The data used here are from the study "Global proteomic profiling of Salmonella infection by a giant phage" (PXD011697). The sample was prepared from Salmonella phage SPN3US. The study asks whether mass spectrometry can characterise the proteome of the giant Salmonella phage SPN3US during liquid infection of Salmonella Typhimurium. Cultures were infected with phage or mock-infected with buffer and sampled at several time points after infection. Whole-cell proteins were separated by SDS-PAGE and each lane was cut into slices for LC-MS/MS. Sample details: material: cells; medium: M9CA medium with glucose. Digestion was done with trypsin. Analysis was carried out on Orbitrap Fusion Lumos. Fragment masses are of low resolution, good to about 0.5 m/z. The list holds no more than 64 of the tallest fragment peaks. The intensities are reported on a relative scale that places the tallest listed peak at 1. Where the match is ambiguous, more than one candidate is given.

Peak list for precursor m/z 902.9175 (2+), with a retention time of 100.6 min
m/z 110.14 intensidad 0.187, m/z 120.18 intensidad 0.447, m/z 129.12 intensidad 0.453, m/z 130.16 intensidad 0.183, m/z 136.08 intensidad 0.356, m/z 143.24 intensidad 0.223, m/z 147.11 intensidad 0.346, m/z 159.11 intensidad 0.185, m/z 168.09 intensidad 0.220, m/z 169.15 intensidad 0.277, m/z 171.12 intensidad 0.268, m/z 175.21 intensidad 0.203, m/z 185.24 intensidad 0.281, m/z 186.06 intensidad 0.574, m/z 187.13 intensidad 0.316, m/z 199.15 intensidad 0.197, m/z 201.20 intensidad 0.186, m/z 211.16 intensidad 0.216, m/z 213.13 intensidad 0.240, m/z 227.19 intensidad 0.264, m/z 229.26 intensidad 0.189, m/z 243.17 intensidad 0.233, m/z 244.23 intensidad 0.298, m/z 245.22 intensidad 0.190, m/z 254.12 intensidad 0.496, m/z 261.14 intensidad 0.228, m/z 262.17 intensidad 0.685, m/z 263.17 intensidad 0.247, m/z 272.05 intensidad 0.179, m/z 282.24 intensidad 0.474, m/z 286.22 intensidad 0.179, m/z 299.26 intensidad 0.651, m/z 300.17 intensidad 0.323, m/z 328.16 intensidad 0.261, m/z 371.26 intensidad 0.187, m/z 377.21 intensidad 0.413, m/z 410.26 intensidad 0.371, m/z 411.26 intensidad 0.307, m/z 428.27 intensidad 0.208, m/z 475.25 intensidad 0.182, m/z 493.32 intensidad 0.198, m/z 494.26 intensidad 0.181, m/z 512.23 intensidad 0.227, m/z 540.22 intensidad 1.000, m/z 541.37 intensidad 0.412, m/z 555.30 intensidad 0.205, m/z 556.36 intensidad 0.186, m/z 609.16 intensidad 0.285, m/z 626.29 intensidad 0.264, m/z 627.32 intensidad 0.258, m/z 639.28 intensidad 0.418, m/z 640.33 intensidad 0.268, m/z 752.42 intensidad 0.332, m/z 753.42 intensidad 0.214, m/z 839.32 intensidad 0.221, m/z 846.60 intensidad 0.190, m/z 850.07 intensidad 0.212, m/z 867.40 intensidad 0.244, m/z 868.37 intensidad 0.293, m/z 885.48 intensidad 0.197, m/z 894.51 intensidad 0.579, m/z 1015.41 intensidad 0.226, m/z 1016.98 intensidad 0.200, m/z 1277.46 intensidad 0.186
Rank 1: QGIETDFFDLVYDDK (prob. 99%)
Mods: none
Calculated monoisotopic mass: 1803.8203 Da
Precursor error: +0.1 ppm
Share of listed intensity explained: 46%
Observed mass: 1803.820 Da
Order not shown by the fragments: Q1-G2, T5-F8
Fragment matches: y1 147.11 | y2 262.17 | y3 377.21 | y4 540.22 | y5 639.28 | y6 752.42 | y7 867.40 | b2 186.06 | b3 299.26 | b4 428.27 | y1-H2O 129.12 | y2-H2O 244.23 | b2-H2O 168.09 | b2-NH3 169.15 | b3-NH3 282.24 | b4-H2O 410.26 | b5-NH3 512.23 | b6-H2O 626.29 | F immonium 120.18 | Y immonium 136.08 | y4 iso1 541.37